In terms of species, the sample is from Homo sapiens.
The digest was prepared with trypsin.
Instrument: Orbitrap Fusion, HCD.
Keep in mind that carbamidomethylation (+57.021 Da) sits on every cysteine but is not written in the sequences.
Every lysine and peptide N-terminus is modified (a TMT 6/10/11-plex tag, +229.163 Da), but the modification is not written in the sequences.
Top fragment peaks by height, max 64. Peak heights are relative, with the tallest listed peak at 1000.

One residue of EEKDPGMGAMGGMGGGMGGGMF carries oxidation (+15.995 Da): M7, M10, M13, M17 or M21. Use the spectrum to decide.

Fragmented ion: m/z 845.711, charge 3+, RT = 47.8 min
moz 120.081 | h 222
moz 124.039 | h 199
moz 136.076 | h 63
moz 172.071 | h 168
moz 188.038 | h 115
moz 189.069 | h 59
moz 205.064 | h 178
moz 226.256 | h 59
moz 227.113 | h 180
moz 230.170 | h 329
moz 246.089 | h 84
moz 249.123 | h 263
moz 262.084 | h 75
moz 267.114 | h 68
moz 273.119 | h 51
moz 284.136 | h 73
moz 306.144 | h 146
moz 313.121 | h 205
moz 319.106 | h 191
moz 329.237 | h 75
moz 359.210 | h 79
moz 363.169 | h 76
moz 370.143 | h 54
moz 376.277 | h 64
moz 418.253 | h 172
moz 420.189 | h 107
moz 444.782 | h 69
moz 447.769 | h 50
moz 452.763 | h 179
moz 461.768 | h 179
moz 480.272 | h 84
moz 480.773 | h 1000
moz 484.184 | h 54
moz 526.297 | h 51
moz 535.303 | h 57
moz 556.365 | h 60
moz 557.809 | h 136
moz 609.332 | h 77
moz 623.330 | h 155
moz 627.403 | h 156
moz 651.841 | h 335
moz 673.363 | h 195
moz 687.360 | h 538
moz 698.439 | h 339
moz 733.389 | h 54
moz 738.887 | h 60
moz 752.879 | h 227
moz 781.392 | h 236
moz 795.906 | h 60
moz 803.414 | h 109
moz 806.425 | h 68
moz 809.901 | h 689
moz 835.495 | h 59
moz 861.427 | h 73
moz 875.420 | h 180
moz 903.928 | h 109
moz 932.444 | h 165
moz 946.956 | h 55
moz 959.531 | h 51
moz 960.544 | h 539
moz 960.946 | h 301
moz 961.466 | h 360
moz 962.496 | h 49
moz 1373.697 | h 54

The observation of y2 at 313.121, y3 at 370.143 and y5 at 484.184 is consistent with M21 and inconsistent with M17. Putting the modification on M21 matches y2 at 313.121, b13++ at 875.420 and b16++ at 960.946; putting it on M13 does not. M21, not M10, is consistent with b11++ at 781.392, b12++ at 809.901 and b16++ at 960.946. The site is M21, that is, EEKDPGMGAMGGMGGGMGGGM[+15.9949]F.

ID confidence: 0.99
Ion assignments:
| m/z | ion |
|---|---|
| 120.081 | imm(F) |
| 172.071 | internal GGG |
| 189.069 | internal GM |
| 205.064 | internal GM[+15.9949] |
| 230.170 | whole tag |
| 246.089 | internal GMG |
| 249.123 | y2-CH4SO |
| 262.084 | internal GGM[+15.9949] |
| 306.144 | y3-CH4SO |
| 313.121 | y2 |
| 319.106 | internal GGGM[+15.9949] |
| 359.210 | b1 |
| 363.169 | y4-CH4SO |
| 370.143 | y3 |
| 420.189 | y5-CH4SO |
| 480.773 | b4++ |
| 484.184 | y5 |
| 557.809 | b6++ |
| 623.330 | b7++ |
| 651.841 | b8++ |
| 687.360 | b9++ |
| 752.879 | b10++ |
| 781.392 | b11++ |
| 809.901 | b12++ |
| 875.420 | b13++ |
| 903.928 | b14++ |
| 932.444 | b15++ |
| 960.544 | b4 |
| 960.946 | b16++ |
| 1373.697 | b9 |